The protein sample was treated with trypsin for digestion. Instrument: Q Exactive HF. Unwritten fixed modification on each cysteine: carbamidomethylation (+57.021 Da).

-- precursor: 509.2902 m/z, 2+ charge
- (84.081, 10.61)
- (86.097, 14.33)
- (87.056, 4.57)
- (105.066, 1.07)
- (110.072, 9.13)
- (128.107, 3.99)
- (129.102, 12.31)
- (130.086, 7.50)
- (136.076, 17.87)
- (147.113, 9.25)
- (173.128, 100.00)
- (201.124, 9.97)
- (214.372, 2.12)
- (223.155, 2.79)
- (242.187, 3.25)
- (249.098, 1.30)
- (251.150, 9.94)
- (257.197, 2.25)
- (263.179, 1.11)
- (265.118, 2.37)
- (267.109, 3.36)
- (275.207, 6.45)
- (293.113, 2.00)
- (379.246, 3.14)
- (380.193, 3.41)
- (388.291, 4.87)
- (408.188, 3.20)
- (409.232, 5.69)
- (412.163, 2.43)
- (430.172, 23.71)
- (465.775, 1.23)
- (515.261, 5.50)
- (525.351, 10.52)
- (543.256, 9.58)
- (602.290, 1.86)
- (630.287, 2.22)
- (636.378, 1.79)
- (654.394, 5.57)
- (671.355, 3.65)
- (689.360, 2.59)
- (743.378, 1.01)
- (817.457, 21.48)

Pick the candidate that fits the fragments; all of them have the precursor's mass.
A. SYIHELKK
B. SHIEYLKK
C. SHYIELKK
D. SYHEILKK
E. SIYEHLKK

Option E, SIYEHLKK.

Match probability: 0.99
Peak identities: 84.081 -> imm K-NH3, 86.097 -> imm L/I, 110.072 -> imm H, 129.102 -> y1-H2O, 130.086 -> y1-NH3, 136.076 -> imm Y, 147.113 -> y1, 173.128 -> a2, 201.124 -> b2, 223.155 -> int. HL-CO, 242.187 -> int. LK, 249.098 -> int. EH-H2O, 251.150 -> int. HL, 257.197 -> y2-H2O, 263.179 -> y4^2, 265.118 -> int. YE-CO, 267.109 -> int. EH, 275.207 -> y2, 293.113 -> int. YE, 379.246 -> int. HLK, 380.193 -> int. EHL, 388.291 -> y3, 409.232 -> y6^2, 412.163 -> int. YEH-H2O, 430.172 -> int. YEH, 465.775 -> y7^2, 525.351 -> y4, 543.256 -> int. IYEH, 602.290 -> a5, 630.287 -> b5, 636.378 -> y5-H2O, 654.394 -> y5, 743.378 -> b6, 817.457 -> y6